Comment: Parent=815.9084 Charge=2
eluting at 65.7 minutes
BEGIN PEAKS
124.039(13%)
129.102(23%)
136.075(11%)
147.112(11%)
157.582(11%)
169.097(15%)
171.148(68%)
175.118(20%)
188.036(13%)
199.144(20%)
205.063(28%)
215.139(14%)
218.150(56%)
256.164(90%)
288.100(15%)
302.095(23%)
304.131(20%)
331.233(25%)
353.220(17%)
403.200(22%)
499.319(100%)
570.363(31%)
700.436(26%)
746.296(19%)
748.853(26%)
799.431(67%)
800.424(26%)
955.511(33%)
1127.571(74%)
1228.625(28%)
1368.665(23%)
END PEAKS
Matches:
* VVGM[Oxidation]TGDGVNDAPALAK (99%)
Formula: C68H115N19O25S; Monoisotopic mass: 1629.8032 Da; Precursor mass error: -0.6 ppm; Share of listed intensity explained: 78%; Backbone bonds with an ion: 11 of 16; Residues whose order the peaks leave open: G6-D7, G8-V9, N10-D11, P13-A14
Labelled peaks:
147.11 → y1+
218.15 → y2+
331.23 → y3+
499.32 → y5+
570.36 → y6+
799.43 → y8+
955.51 → y10+
1127.57 → y12+
1228.63 → y13+
199.14 → b2+
256.16 → b3+
403.20 → b4+
129.10 → y1-H2O+
1368.67 → y15-CH4SO+
171.15 → a2+
169.10 → internal-AP
205.06 → internal-GM[Oxidation]
304.13 → internal-VGM[Oxidation]
353.22 → internal-APAL

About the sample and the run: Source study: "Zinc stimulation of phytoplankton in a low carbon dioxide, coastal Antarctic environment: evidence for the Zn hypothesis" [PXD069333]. Recorded for this sample: organism: marine phytoplankton community (marine metagenome); material: seawater particulate biomass on GFF filter; setting: coastal Antarctic surface ocean, shipboard incubation; treatment: zinc. Proteins were cut into peptides with trypsin. Instrument of acquisition: Orbitrap Fusion.